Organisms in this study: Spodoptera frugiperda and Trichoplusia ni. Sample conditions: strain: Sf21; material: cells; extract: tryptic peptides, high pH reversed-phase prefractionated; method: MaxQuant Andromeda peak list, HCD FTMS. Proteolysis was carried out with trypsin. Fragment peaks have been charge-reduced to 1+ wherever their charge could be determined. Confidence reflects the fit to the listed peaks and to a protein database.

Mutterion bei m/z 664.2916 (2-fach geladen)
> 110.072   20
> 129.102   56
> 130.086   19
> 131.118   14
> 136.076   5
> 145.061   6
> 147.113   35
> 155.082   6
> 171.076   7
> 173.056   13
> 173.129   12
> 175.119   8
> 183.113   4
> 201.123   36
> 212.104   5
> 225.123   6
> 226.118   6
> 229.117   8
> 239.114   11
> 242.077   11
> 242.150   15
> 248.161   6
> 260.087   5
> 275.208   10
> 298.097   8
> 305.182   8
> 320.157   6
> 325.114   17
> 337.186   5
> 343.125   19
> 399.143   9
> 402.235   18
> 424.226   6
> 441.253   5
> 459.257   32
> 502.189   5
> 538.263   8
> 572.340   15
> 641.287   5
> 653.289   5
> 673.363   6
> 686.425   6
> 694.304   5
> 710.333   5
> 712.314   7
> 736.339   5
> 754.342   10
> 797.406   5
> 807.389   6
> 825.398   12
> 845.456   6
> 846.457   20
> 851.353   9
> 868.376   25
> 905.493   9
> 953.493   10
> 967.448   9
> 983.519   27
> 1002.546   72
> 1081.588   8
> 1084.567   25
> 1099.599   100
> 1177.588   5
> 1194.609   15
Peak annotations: 147.11 (y1) | 337.19 (y2) | 538.26 (y4) | 653.29 (y5) | 754.34 (y6) | 868.38 (y7) | 967.45 (y8) | 173.06 (b2) | 260.09 (b3) | 129.10 (y1-H2O) | 130.09 (y1-NH3) | 320.16 (y2-NH3) | 851.35 (y7-NH3) | 242.08 (b3-H2O) | 343.13 (b4-H2O) | 145.06 (a2)
Proposed sequence: DGSTVNTDNSW(kyn)K 90%
PTMs: oxidation to kynurenine on W11; Elemental formula: C53H82N16O24; Mass error: -0.1 ppm; Share of listed intensity explained: 27%; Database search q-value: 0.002; Precursor neutral mass: 1326.569 Da; Stretches of unproven order: D1-G2, N9-S10